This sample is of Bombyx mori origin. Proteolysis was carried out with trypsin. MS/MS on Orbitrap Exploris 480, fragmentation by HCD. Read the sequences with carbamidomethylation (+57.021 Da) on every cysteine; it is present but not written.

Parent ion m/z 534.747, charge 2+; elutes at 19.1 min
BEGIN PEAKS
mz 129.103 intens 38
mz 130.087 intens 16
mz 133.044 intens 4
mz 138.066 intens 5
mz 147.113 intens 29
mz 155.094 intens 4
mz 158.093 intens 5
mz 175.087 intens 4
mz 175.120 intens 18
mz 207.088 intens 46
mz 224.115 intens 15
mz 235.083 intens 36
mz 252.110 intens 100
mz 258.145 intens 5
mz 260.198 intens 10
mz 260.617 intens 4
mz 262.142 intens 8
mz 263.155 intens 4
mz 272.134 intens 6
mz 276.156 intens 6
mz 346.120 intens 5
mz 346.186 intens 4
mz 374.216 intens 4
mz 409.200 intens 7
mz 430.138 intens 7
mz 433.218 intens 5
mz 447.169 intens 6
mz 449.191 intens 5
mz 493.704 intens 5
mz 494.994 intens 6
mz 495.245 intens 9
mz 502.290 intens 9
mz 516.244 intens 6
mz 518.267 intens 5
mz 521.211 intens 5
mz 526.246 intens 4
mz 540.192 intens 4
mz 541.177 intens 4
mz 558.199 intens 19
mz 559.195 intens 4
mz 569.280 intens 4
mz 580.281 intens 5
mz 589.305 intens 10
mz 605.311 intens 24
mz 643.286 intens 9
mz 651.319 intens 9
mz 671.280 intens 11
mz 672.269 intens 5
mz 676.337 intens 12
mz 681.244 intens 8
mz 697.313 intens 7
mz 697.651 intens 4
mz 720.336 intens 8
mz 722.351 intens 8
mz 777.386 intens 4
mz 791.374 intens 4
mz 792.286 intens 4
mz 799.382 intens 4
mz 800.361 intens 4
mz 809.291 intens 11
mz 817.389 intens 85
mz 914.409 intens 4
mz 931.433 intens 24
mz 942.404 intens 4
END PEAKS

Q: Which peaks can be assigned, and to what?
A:
y1 +K: 147.113
y2 +I: 260.198
y5 +GCQ: 605.311
y6 +N(+0.98): 720.336
y7 +P: 817.389
y7++: 409.200
y8 +N: 931.433
b2 +HN: 252.110
b5 +PN(+0.98)G: 521.211
b6 +C: 681.244
y1-H2O: 129.103
y1-NH3: 130.087
y7-NH3: 800.361
y8-NH3: 914.409
b2-NH3: 235.083
a2: 224.115
int GCQ: 346.120
int PN(+0.98)GC: 430.138
int PN(+0.98)GCQ: 558.199
int PN(+0.98)GCQI: 671.280
immonium C(cam): 133.044

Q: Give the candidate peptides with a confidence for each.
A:
1. HNPN(+0.98)GCQIK | very strong

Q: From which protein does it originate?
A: Very low-density lipoprotein receptor isoform 3 (Q1HQA4), residues 227 to 235; the same sequence is also encoded elsewhere (other genes: 1).

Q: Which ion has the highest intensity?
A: m/z 252.110, ion b2, the first 2 residues (HN), charge 1+.

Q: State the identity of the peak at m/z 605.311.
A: m/z 605.311 is identified as y5, representing the last 5 residues (GCQIK), charge 1+.